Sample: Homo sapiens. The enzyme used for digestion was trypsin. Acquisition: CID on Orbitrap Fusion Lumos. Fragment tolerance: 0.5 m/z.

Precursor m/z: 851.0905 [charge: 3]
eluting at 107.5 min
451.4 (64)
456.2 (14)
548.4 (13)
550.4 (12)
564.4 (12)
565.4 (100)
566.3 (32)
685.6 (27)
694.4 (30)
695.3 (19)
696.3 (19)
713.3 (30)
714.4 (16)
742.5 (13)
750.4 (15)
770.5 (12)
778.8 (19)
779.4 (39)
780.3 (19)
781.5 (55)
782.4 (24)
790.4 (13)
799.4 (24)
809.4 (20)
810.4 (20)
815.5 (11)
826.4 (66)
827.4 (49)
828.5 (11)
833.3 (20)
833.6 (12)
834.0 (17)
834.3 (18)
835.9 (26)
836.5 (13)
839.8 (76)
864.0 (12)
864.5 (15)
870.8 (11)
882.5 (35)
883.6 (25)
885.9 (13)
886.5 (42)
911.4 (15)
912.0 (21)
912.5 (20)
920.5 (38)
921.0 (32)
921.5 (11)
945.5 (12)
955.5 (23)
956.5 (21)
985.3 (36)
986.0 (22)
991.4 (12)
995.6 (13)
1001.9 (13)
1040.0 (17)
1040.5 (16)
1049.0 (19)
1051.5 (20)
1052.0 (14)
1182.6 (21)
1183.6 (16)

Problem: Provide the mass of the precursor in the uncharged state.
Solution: Mass (neutral) 2550.250 Da, computed as (m/z − 1.00728) × 3.

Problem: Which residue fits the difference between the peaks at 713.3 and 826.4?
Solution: Difference 113.1, in line with leucine or isoleucine (L/I) (residue mass 113.1).

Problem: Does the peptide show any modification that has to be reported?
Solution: Yes. Modification(s): a TMTpro tag on K20.

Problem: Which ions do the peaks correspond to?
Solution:
451.4  y1
565.4  y2
694.4  y3
781.5  y4
882.5  y5
995.6  y6
991.4  y15 2+
1049.0  y16 2+
456.2  b4
713.3  b7
826.4  b8
955.5  b9
1182.6  b11
778.8  b14 2+
885.9  b16 2+
548.4  y2-NH3
864.5  y5-H2O
809.4  b8-NH3
920.5  y13 2+ or b17-H2O 2+
566.3  y2 iso1
714.4  b7 iso1
782.4  y4 iso1
883.6  y5 iso1
1183.6  b11 iso1

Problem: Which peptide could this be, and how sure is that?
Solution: NNNIDAAIENIENMLTSENK(+304.21), probability 99%

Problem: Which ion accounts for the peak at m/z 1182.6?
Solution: The ion b11 accounts for m/z 1182.6: the first 11 residues (NNNIDAAIENI), charge 1+.

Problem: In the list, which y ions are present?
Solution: y1, y2, y3, y4, y5, y6, y15 and y16.

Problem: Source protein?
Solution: Leucine-rich PPR motif-containing protein, mitochondrial (LRPPRC, P42704), residues 1190 to 1209.

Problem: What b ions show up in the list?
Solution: b4, b7, b8, b9, b11, b14 and b16.